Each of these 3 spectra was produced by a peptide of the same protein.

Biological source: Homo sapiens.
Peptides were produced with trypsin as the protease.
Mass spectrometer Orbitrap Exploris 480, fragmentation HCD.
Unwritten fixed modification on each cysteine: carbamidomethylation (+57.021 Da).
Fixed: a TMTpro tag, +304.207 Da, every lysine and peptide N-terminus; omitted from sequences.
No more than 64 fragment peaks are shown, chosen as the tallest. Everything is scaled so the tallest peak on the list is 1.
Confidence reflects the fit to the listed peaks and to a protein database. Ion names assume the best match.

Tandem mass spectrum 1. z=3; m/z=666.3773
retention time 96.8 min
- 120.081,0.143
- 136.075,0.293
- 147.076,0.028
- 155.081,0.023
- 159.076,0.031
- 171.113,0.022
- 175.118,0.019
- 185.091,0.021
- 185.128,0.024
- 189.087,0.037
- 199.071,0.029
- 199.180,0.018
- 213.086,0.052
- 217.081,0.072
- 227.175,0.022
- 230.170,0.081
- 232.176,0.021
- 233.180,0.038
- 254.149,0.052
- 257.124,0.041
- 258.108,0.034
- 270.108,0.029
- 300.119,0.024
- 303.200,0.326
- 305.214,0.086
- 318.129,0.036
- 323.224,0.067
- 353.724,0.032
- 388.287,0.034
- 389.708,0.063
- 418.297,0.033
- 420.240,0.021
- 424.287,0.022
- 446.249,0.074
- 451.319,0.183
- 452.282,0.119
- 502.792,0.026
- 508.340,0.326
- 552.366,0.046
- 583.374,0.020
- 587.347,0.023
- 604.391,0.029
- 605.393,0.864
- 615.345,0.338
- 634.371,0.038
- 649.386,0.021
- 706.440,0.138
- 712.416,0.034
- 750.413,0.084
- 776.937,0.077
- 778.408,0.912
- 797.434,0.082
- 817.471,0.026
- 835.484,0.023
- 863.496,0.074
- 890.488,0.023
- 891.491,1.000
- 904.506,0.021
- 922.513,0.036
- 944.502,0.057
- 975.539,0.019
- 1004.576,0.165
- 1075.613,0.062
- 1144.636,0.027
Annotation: y1 (451.319) | y2 (508.340) | y3 (605.393) | y3^2 (303.200) | y4 (706.440) | y4^2 (353.724) | y5 (835.484) | y6 (922.513) | b1 (452.282) | b2 (615.345) | b3 (778.408) | b4 (891.491) | b5 (1004.576) | b6 (1075.613) | y5-H2O (817.471) | y6-H2O (904.506) | y7-H2O (975.539) | b7-H2O (1144.636) | a1 (424.287) | a2 (587.347) | a3 (750.413) | a4 (863.496) | internal-PG (155.081) | internal-AS (159.076) | internal-IA (185.128) | internal-SE-CO (189.087) | internal-SE-H2O (199.071) | internal-LI-CO (199.180) | internal-SE (217.081) | internal-LI (227.175) | internal-SET-H2O (300.119) | internal-SET (318.129) | Imm-F (120.081) | Imm-Y (136.075) | whole tag (305.214)
Best hit: FYYLIASETPGK (0.99)

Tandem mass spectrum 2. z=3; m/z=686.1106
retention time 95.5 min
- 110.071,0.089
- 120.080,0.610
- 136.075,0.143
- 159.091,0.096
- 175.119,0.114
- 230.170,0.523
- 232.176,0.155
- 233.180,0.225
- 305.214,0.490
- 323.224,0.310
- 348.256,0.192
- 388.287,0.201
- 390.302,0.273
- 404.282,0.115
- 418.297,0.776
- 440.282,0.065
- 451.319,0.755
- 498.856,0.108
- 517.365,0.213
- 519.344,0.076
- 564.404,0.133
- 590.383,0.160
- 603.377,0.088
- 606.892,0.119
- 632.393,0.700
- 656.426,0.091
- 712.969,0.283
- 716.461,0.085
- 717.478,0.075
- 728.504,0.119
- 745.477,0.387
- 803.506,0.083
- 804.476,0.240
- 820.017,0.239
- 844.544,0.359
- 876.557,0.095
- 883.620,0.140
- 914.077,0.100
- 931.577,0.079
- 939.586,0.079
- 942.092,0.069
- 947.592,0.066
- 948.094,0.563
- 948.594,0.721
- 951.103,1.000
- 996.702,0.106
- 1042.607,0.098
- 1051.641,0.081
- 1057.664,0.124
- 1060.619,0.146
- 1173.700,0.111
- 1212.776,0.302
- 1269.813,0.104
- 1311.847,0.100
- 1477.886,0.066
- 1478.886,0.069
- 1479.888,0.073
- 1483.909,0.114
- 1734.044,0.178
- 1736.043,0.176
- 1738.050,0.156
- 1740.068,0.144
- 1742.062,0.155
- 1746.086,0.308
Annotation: y1 (451.319) | y2 (883.620) | y3 (996.702) | y3^2 (498.856) | y5 (1212.776) | y5^2 (606.892) | y6 (1311.847) | y6^2 (656.426) | y7^2 (712.969) | y9^2 (820.017) | b1 (418.297) | b2 (517.365) | b3 (632.393) | b4 (745.477) | b5 (844.544) | b6 (931.577) | b7 (1060.619) | b8 (1173.700) | b9^2 (803.506) | b7-H2O (1042.607) | a1 (390.302) | a4 (717.478) | whole tag (305.214)
Best hit: IVDLVSELKK (0.99)

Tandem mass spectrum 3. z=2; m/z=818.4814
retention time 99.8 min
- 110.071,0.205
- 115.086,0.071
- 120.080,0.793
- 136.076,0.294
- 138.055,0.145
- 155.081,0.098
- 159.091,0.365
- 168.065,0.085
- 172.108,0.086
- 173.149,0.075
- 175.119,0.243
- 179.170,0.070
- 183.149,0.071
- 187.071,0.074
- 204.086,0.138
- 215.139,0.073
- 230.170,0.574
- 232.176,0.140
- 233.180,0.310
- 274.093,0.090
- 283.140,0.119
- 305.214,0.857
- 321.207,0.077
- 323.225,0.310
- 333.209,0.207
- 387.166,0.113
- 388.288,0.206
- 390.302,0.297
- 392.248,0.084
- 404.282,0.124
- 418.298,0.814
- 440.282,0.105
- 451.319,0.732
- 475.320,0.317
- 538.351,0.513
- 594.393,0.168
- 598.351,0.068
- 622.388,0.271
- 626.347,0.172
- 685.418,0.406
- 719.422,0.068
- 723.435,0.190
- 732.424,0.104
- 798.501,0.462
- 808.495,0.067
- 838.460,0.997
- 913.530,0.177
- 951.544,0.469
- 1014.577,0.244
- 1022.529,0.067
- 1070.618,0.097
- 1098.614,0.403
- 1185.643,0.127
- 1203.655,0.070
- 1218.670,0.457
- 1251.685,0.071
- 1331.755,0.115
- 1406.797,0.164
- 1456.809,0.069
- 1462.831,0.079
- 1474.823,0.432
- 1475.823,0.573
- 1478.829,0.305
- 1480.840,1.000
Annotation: y1 (451.319) | y2 (538.351) | y3 (685.418) | y4 (798.501) | y5 (913.530) | y6 (1014.577) | y8 (1218.670) | b1 (418.298) | b2 (475.320) | b3 (622.388) | b4 (723.435) | b5 (838.460) | b6 (951.544) | b7 (1098.614) | b8 (1185.643) | a1 (390.302) | a3 (594.393) | a7 (1070.618) | Imm-F (120.080) | whole tag (305.214)
Best hit: LGFTDLFSK (0.99)

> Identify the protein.
Kallistatin (SERPINA4, P29622).

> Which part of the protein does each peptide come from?
FYYLIASETPGK (62-73), IVDLVSELKK (194-203), LGFTDLFSK (336-344).

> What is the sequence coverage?
The peptides cover 31 of the 427 residues, i.e. 7%.